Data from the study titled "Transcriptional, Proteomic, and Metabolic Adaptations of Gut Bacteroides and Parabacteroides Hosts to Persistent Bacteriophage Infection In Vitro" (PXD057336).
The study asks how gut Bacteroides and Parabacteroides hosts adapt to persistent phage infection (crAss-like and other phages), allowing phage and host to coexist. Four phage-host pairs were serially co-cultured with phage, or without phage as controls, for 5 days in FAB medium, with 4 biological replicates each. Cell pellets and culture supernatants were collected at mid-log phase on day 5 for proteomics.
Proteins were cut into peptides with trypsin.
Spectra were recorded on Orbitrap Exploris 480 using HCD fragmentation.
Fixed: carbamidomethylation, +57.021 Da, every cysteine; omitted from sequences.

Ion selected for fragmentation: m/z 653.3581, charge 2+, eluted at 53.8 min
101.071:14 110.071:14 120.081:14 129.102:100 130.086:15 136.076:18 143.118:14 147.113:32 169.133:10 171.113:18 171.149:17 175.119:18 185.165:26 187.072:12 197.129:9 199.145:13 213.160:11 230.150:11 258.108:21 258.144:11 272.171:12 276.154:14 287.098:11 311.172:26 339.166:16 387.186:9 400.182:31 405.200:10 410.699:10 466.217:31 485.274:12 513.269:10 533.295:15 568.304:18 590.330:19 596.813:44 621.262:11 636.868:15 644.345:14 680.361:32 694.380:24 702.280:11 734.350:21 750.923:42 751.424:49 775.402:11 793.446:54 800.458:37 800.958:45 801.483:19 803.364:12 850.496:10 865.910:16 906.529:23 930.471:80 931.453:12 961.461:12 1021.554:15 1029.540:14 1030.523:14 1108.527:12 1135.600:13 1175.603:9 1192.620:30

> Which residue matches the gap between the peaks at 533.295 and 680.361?
Gap 147.066: phenylalanine (F), residue mass 147.068.

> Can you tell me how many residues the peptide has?
Its length is 11 residues.

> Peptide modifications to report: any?
Nope.

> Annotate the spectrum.
147.113 y1 +K
276.154 y2 +E
405.200 y3 +E
533.295 y4 +K
680.361 y5 +F
793.446 y6 +L
906.529 y7 +I
1021.554 y8 +D
1135.600 y9 +N
568.304 y9++
1192.620 y10 +G
596.813 y10++
171.113 b2 +IG
400.182 b4 +ND
513.269 b5 +I
129.102 y1-H2O
130.086 y1-NH3
258.144 y2-H2O
387.186 y3-H2O
1175.603 y10-NH3
143.118 a2
485.274 a5
644.345 p-H2O++
287.098 internal-GND
120.081 Imm-F

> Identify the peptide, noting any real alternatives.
{"IGNDILFKEEK": "99%"}
Likely also present: TKADYSHQVPVIMDEAR, 3+, precursor 653.99. Ions: y1 175.119, b2 230.150, y5 621.262, y6 734.350, b7 803.364, y8 930.471, y9 1029.540